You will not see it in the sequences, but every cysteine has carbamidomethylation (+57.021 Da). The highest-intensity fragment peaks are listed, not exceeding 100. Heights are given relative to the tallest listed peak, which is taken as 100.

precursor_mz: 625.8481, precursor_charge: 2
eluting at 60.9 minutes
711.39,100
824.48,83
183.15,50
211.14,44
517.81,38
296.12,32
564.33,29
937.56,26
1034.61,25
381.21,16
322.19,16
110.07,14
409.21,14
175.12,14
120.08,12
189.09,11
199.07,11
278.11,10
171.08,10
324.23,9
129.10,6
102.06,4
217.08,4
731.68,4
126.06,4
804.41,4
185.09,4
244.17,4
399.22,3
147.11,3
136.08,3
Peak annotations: 175.12 [y1] | 322.19 [y2] | 564.33 [y3] | 711.39 [y4] | 824.48 [y5] | 937.56 [y6] | 1034.61 [y7] | 517.81 [y7++] | 217.08 [b2] | 199.07 [b2-H2O] | 296.12 [b3-H2O] | 409.21 [b4-H2O] | 102.06 [a1] | 189.09 [a2] | 183.15 [int(PL-CO)] | 185.09 [int(SP)] | 211.14 [int(PL)] | 324.23 [int(PLL)] | 120.08 [immonium F]
Leading candidate: ESPLLFK(+114.04)FR
Match probability: 99%
PTMs: a diglycine remnant of ubiquitin on K7; Molecular formula: C59H91N15O15; Calculated mass: 1249.6819 Da; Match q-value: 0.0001; From protein: Moesin (Msn, P26041); Residues: 73-81; Precursor neutral mass: 1249.682 Da

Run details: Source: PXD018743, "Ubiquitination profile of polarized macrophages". Taxon: Mus musculus. Recorded for this sample: material: macrophages; treatment: interleukin-4; extract: K-ε-GG ubiquitin remnant peptide enrichment. The digestion used trypsin. Tandem mass spectra were obtained on Q Exactive by means of HCD fragmentation.